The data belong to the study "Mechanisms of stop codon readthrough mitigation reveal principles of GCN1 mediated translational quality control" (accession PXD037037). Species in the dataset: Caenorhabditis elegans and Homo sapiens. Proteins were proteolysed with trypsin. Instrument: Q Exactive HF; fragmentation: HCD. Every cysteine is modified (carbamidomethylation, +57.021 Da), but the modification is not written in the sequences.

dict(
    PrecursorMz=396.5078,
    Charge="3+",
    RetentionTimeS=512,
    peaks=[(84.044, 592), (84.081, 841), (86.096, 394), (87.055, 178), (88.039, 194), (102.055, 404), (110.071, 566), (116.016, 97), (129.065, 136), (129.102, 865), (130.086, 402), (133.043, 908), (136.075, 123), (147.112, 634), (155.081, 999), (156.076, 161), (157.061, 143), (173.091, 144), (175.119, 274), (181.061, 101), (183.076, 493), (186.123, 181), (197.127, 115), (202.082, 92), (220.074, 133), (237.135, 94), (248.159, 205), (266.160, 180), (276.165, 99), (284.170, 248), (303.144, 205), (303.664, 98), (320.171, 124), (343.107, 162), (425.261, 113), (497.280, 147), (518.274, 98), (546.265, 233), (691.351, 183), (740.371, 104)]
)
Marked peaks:
147.112 → y1
284.170 → y2
497.280 → y4
740.371 → y6
129.102 → y1-H2O
130.086 → y1-NH3
266.160 → y2-H2O
183.076 → b2-H2O
343.107 → b3-H2O
102.055 → a1
173.091 → a2
84.044 → Imm-E-H2O
84.081 → Imm-K-NH3
87.055 → Imm-N
110.071 → Imm-H
133.043 → Imm-C(cam)
Peptide call: EACSNENVHK (very likely, 90%)
Modifications: only the fixed ones | Formula: C46H74N16O19S | Monoisotopic mass: 1186.5037 Da | Precursor error: -1.8 ppm | Cleavages seen: 4 of 9 | Protein match: RNA-binding protein FXR2 (FXR2, P51116) | Position in protein: 149-158 | Organism: Homo sapiens